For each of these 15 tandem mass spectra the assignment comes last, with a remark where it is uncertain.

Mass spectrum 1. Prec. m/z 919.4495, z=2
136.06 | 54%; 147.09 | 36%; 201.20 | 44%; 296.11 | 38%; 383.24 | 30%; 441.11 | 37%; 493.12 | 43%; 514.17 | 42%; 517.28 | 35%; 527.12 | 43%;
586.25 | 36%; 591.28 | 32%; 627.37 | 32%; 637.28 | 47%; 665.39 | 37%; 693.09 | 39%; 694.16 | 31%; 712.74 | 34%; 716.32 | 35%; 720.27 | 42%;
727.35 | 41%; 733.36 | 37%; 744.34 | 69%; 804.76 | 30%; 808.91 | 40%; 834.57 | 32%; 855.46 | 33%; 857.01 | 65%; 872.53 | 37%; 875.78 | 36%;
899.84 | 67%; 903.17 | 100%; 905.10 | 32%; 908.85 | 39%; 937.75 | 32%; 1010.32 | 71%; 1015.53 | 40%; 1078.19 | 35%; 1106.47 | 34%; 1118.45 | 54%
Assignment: LNSNSSEAYQNLGEALK
Reliability: high
Annotated peaks:
744.34 y7+
136.06 immonium Y
872.53 y8+
586.25 b6-NH3+
147.09 y1+
517.28 y5+
1106.47 y10+

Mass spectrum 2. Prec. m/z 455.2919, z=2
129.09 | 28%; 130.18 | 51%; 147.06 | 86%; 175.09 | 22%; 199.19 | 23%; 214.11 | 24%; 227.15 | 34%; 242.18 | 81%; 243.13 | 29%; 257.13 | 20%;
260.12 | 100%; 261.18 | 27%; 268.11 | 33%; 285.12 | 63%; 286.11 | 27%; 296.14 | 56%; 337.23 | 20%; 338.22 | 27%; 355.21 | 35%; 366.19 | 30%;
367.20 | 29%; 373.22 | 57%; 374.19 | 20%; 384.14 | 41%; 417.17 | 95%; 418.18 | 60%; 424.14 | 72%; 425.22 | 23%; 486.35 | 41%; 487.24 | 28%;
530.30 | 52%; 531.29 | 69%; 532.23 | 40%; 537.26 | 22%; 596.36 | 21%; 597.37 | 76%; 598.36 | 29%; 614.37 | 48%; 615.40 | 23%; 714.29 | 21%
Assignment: [Gln->pyro-Glu]-QAIQIILK
Reliability: very high
Annotated peaks:
260.12 y2+
147.06 y1+
242.18 y2-H2O+
424.14 b4+
373.22 y3+
296.14 b3+
614.37 y5+
486.35 y4+
355.21 y3-H2O+
268.11 a3+
129.09 y1-H2O+
615.40 y5+ iso1
425.22 b4+ iso1
537.26 b5+
596.36 y5-H2O+
374.19 y3+ iso1

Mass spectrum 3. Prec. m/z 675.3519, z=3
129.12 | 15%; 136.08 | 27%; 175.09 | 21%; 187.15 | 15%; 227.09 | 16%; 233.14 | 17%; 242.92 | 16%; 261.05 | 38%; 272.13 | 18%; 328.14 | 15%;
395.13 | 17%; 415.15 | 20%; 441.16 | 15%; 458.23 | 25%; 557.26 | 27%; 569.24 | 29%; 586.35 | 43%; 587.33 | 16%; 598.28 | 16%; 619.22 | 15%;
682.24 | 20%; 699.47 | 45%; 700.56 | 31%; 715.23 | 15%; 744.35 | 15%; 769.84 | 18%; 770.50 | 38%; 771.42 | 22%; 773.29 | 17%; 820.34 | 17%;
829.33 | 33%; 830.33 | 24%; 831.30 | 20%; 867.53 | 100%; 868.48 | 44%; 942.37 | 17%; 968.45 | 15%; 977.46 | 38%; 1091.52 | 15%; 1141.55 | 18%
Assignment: C[Carbamidomethyl]AAHEIM[Oxidation]LNTPAIANLIR
Reliability: very high
Annotated peaks:
867.53 y8+
699.47 y6+
868.48 y8+ iso1
586.35 y5+
770.50 y7+
829.33 b7+
569.24 b5+
771.42 y7+ iso1
175.09 y1+
682.24 b6+
415.15 b7++
942.37 b8+
587.33 y5+ iso1
598.28 y11++ or y16+++
619.22 b11-NH3++ or b11-H2O++
968.45 y9+

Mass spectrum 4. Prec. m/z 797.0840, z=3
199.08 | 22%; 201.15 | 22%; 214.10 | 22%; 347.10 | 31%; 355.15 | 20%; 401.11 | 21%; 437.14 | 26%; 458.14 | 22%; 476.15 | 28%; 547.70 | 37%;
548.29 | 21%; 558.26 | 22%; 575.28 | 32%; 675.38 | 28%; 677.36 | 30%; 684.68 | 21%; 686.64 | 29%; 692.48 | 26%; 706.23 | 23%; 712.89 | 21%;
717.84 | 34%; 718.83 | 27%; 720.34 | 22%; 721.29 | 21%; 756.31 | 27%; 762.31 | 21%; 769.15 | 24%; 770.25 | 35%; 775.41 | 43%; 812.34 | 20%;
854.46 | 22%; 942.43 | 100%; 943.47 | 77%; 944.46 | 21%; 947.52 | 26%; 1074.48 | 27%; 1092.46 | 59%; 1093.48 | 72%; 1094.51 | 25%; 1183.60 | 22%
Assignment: unknown

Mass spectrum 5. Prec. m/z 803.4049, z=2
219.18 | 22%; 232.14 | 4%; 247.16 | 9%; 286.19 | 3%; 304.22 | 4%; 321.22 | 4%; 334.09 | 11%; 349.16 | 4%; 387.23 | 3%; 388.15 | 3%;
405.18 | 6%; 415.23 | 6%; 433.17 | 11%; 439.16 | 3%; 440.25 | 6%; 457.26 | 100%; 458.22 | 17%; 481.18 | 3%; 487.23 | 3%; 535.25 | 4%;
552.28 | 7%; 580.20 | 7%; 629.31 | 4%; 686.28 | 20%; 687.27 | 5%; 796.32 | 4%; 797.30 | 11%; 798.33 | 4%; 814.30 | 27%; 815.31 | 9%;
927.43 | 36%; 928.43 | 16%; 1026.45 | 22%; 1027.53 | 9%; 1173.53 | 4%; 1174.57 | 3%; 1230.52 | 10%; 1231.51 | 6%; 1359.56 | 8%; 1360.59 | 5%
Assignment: FVEGFVIQGGDPQGR
Reliability: very high
Annotated peaks:
457.26 y4+
927.43 y9+
814.30 y8+
1026.45 y10+
219.18 a2+
686.28 y7+
458.22 y4+ iso1
928.43 y9+ iso1
797.30 y8-NH3+
433.17 b4+
1230.52 y12+
247.16 b2+
815.31 y8+ iso1
1027.53 y10+ iso1
1359.56 y13+
580.20 b5+
552.28 a5+
440.25 y4-NH3+
405.18 a4+
415.23 b4-H2O+
1231.51 y12+ iso1
687.27 y7+ iso1
1360.59 y13+ iso1
629.31 y6+
796.32 y8-H2O+
1173.53 y11+
232.14 y2+
798.33 y8-NH3+ iso1
439.16 y4-H2O+
1174.57 y11+ iso1

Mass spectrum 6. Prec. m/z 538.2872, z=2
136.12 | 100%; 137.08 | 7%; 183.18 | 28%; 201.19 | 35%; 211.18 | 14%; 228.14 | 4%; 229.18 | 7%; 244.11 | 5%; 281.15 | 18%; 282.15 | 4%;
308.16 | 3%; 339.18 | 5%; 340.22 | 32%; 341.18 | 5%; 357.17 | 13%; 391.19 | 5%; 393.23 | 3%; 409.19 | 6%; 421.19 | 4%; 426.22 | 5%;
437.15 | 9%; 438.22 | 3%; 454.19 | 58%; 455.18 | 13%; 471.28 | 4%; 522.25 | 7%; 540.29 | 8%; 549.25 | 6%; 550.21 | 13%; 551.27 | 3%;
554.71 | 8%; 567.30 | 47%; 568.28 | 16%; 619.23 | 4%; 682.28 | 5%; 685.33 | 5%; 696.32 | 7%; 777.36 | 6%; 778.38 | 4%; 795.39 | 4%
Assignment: EVPIENLYV
Reliability: very high
Annotated peaks:
136.12 immonium Y
201.19 a2+
281.15 y2+
211.18 b2-H2O+
550.21 b5-H2O+
540.29 a5+
229.18 b2+
777.36 b7-H2O+
682.28 b6+
619.23 y5-H2O+
795.39 b7+
421.19 b4-H2O+
308.16 b3-H2O+
551.27 b5-H2O+ iso1

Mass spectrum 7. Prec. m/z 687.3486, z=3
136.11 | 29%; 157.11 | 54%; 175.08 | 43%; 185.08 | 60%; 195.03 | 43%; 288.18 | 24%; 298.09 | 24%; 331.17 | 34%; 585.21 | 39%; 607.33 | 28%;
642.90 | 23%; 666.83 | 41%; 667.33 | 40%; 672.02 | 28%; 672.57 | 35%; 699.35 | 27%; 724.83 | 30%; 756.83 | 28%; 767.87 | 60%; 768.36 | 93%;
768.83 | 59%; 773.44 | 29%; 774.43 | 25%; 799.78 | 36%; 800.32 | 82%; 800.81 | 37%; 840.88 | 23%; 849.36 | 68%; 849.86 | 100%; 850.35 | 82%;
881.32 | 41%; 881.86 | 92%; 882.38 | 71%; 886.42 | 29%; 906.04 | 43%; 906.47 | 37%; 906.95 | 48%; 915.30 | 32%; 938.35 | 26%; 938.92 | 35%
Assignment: KSDPGTDVDVC[Carbamidomethyl]LSGNIAIAK
Reliability: high
Annotated peaks:
800.32 b8+
331.17 y3+ or b3+
915.30 b9+
886.42 y9+
773.44 y8+ or b15++

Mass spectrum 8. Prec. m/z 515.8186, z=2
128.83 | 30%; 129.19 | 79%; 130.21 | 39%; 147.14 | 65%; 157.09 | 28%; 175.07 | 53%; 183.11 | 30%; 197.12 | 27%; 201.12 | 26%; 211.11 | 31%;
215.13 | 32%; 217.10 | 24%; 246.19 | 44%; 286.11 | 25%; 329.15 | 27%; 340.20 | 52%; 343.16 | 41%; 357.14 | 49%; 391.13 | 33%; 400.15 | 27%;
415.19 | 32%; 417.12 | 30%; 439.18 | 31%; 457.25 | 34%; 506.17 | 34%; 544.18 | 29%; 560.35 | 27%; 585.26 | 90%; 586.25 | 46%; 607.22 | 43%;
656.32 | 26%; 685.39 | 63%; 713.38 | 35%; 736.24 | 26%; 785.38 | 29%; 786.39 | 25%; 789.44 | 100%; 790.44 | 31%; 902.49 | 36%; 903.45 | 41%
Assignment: KLGFPLEVK
Reliability: very high
Annotated peaks:
789.44 y7+
585.26 y5+
129.19 y1-H2O+
147.14 y1+
586.25 y5+ iso1
246.19 y2+
902.49 y8+
790.44 y7+ iso1
785.38 b7+
656.32 b6+

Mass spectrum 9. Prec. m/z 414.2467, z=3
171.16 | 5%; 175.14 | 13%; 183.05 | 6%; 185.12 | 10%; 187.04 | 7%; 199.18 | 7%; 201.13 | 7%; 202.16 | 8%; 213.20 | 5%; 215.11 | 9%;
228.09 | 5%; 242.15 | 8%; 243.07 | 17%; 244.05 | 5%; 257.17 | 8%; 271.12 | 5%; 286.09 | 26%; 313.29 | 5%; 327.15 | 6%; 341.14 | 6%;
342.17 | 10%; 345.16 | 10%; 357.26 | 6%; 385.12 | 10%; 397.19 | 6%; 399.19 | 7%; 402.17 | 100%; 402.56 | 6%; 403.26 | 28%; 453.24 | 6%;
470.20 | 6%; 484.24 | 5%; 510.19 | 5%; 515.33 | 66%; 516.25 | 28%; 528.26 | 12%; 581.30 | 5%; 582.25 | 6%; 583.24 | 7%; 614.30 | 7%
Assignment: LEVGEVVIGAVR
Reliability: very high
Annotated peaks:
402.17 y4+
515.33 y5+
516.25 y5+ iso1
243.07 b2+
175.14 y1+
528.26 b5+
385.12 y4-NH3+
342.17 b3+
345.16 y3+
215.11 a2+
257.17 y2-NH3+
399.19 b4+
614.30 y6+
327.15 y3-H2O+
357.26 y7++
510.19 b5-H2O+
484.24 b10++

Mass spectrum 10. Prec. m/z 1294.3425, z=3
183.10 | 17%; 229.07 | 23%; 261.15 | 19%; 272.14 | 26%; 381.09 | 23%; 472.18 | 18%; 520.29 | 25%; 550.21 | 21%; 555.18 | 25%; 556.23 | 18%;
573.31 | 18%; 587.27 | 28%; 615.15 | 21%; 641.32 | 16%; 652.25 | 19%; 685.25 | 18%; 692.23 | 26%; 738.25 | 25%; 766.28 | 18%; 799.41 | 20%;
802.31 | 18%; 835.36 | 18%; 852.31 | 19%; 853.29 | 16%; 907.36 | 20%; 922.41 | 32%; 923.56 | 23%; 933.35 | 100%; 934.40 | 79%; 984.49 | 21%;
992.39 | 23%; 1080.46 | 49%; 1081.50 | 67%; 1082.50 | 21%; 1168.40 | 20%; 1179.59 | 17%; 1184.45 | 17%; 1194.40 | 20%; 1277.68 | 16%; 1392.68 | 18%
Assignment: NTNNELILDSSLPIPIGINNNELVNVFPYSGGSLPR
Reliability: low
Annotated peaks:
933.35 y9+
1080.46 y10+
272.14 y2+
555.18 b5-H2O+
799.41 b7+
1392.68 y13+
573.31 b5+
472.18 y4+
1184.45 b11-NH3+
1179.59 y11+

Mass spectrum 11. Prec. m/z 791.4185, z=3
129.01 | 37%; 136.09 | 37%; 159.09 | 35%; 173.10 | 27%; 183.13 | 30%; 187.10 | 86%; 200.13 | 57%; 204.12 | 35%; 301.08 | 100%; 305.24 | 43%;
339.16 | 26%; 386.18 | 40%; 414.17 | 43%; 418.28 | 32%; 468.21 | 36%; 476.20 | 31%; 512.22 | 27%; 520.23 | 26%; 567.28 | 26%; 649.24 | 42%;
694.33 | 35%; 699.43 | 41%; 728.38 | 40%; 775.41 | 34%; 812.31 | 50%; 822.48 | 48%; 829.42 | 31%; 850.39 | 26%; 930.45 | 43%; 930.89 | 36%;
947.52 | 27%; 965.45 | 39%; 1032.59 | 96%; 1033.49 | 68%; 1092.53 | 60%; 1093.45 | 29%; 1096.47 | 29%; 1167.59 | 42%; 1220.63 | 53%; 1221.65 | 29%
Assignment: VGILHSLSGTMAISETTVVEAEK
Reliability: high
Annotated peaks:
1092.53 y10+
1167.59 b12+
965.45 b10+
129.01 a2+ or y1-H2O+
775.41 y7+
476.20 y4+
1093.45 y10+ iso1
1096.47 b11+
947.52 b10-H2O+
520.23 b5+
850.39 b17++

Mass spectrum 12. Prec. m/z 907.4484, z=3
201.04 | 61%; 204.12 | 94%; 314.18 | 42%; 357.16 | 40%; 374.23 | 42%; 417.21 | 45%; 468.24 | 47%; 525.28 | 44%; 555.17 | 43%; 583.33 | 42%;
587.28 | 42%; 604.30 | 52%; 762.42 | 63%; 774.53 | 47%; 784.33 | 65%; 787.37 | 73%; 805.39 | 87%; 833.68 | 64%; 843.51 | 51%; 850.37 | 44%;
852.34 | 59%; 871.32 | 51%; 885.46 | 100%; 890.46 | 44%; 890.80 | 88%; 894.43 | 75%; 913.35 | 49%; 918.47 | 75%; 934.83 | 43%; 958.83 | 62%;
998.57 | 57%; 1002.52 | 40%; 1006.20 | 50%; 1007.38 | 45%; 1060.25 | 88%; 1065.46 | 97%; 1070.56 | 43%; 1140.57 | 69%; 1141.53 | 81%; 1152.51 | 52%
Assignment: AEISDVANAIIDGTDAVM[Oxidation]LSNETAVGK
Reliability: high
Annotated peaks:
1065.46 y10+
204.12 y2+
805.39 y8+
918.47 y9+
958.83 b19++
201.04 b2+
604.30 y6+
871.32 b9+
314.18 b3+
374.23 y4+

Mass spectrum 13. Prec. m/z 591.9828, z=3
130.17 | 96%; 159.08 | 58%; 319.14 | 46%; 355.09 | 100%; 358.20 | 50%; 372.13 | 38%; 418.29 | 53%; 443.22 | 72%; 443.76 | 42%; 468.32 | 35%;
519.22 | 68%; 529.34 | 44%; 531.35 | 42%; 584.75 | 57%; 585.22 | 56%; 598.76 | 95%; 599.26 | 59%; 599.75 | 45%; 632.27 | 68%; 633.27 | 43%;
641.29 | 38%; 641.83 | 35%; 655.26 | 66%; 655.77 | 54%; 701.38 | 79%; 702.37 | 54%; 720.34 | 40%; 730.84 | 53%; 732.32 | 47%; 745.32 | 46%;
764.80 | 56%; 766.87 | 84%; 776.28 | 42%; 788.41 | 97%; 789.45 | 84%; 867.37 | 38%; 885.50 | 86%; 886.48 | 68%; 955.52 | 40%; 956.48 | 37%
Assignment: IPC[Carbamidomethyl]NFWAPSGIIVATK
Reliability: very high
Annotated peaks:
788.41 y8+
885.50 y9+
701.38 y7+
443.22 y9++
632.27 b5+
159.08 immonium W
418.29 y4+
319.14 y3+
531.35 y5+

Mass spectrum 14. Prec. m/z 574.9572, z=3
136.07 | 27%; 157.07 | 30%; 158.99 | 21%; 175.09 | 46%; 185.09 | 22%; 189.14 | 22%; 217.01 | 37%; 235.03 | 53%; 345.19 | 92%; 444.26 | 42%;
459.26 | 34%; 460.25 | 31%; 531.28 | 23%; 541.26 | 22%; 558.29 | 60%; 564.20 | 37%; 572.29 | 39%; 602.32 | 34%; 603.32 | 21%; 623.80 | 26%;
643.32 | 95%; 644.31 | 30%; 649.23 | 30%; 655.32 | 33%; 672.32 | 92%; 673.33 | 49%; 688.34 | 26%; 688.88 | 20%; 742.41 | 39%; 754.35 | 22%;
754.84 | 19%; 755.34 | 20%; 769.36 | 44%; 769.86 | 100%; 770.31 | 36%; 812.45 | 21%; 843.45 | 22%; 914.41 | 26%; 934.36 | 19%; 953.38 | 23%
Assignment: SEPHLWDSVNNVGLR
Reliability: very high
Annotated peaks:
672.32 y6+
345.19 y3+
558.29 y5+
673.33 y6+ iso1
175.09 y1+
444.26 y4+
217.01 b2+
564.20 b5+
157.07 y1-H2O+
189.14 a2+
541.26 y5-NH3+
754.35 y13++ or y7-NH3+
158.99 immonium W
934.36 b8-H2O+

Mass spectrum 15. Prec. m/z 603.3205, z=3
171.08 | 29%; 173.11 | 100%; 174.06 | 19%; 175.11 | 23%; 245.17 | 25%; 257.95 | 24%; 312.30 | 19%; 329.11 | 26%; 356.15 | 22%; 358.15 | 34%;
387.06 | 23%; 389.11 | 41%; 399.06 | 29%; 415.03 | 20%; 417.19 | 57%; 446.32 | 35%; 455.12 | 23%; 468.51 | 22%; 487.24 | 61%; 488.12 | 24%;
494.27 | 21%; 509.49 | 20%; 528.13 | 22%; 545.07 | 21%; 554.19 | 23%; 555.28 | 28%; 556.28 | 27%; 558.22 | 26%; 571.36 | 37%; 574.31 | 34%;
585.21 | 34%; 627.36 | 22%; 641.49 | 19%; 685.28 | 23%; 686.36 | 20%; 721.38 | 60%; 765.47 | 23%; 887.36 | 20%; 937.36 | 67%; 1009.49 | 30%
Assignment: SLPFLEIASEFQEAVK
Reliability: high
Annotated peaks:
173.11 a2+
937.36 y8+
721.38 y6+
446.32 y4+
574.31 y5+
558.22 b5+

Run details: The origin of the sample is Trichodesmium erythraeum IMS101. Sample details: strain: IMS101. Protein cleavage by trypsin. Source instrument: Orbitrap Fusion. Fragment m/z values are accurate only to about 0.5.